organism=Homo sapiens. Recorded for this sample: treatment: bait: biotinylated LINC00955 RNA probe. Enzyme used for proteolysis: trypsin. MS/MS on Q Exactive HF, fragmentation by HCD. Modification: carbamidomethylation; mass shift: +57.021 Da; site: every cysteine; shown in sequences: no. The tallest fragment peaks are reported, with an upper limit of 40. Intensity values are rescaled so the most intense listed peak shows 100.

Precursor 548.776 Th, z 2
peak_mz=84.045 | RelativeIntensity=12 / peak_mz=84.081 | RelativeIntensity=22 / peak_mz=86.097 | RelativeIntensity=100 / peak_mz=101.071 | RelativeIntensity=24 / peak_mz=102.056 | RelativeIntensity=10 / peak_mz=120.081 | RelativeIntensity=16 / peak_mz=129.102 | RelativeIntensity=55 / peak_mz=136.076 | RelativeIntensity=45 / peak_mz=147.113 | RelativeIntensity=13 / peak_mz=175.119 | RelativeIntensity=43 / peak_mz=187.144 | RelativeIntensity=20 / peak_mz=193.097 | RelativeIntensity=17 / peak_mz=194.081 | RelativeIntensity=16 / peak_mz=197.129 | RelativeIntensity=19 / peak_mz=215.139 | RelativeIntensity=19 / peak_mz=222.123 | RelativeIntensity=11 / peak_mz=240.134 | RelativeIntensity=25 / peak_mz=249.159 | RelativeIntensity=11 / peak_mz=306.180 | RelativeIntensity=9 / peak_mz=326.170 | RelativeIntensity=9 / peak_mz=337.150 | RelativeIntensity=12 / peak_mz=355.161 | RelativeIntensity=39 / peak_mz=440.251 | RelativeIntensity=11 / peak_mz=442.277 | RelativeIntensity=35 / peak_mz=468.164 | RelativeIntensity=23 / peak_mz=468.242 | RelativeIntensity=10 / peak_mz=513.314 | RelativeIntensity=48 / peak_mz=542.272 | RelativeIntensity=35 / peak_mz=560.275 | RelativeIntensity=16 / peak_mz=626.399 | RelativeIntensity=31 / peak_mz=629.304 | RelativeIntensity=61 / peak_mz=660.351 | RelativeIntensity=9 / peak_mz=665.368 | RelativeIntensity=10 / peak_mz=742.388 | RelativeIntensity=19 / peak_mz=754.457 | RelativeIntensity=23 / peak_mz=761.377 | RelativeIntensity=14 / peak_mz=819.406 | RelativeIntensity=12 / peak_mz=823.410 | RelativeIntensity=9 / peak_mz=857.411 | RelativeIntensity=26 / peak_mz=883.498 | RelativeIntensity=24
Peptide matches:
1. [-17.0265]-QKDLSGFYR, 99%
Modifications: cyclisation to pyroglutamate on the N-terminus
Organism: Homo sapiens
Peak assignments:
peak_mz=84.045 | RelativeIntensity=12 | ion=a1 / peak_mz=84.081 | RelativeIntensity=22 | ion=imm K-NH3 / peak_mz=86.097 | RelativeIntensity=100 | ion=imm L/I / peak_mz=101.071 | RelativeIntensity=24 | ion=imm Q / peak_mz=102.056 | RelativeIntensity=10 | ion=unknown / peak_mz=120.081 | RelativeIntensity=16 | ion=imm F / peak_mz=129.102 | RelativeIntensity=55 | ion=unknown / peak_mz=136.076 | RelativeIntensity=45 | ion=imm Y / peak_mz=147.113 | RelativeIntensity=13 | ion=unknown / peak_mz=175.119 | RelativeIntensity=43 | ion=y1 / peak_mz=187.144 | RelativeIntensity=20 | ion=unknown / peak_mz=193.097 | RelativeIntensity=17 | ion=unknown / peak_mz=194.081 | RelativeIntensity=16 | ion=unknown / peak_mz=197.129 | RelativeIntensity=19 | ion=unknown / peak_mz=215.139 | RelativeIntensity=19 | ion=unknown / peak_mz=222.123 | RelativeIntensity=11 | ion=b2-H2O / peak_mz=240.134 | RelativeIntensity=25 | ion=b2 / peak_mz=249.159 | RelativeIntensity=11 | ion=unknown / peak_mz=306.180 | RelativeIntensity=9 | ion=unknown / peak_mz=326.170 | RelativeIntensity=9 | ion=unknown / peak_mz=337.150 | RelativeIntensity=12 | ion=b3-H2O / peak_mz=355.161 | RelativeIntensity=39 | ion=b3 / peak_mz=440.251 | RelativeIntensity=11 | ion=a4 / peak_mz=442.277 | RelativeIntensity=35 | ion=unknown / peak_mz=468.164 | RelativeIntensity=23 | ion=unknown / peak_mz=468.242 | RelativeIntensity=10 | ion=b4 / peak_mz=513.314 | RelativeIntensity=48 | ion=unknown / peak_mz=542.272 | RelativeIntensity=35 | ion=y4 / peak_mz=560.275 | RelativeIntensity=16 | ion=unknown / peak_mz=626.399 | RelativeIntensity=31 | ion=unknown / peak_mz=629.304 | RelativeIntensity=61 | ion=y5 / peak_mz=660.351 | RelativeIntensity=9 | ion=unknown / peak_mz=665.368 | RelativeIntensity=10 | ion=unknown / peak_mz=742.388 | RelativeIntensity=19 | ion=y6 / peak_mz=754.457 | RelativeIntensity=23 | ion=unknown / peak_mz=761.377 | RelativeIntensity=14 | ion=unknown / peak_mz=819.406 | RelativeIntensity=12 | ion=unknown / peak_mz=823.410 | RelativeIntensity=9 | ion=unknown / peak_mz=857.411 | RelativeIntensity=26 | ion=y7 / peak_mz=883.498 | RelativeIntensity=24 | ion=unknown
Probably mixed in: LTEQLAGPLR (2+, m/z 549.32): b2 215.139, y4 442.277, y5 513.314, y6 626.399, y7 754.457, y8 883.498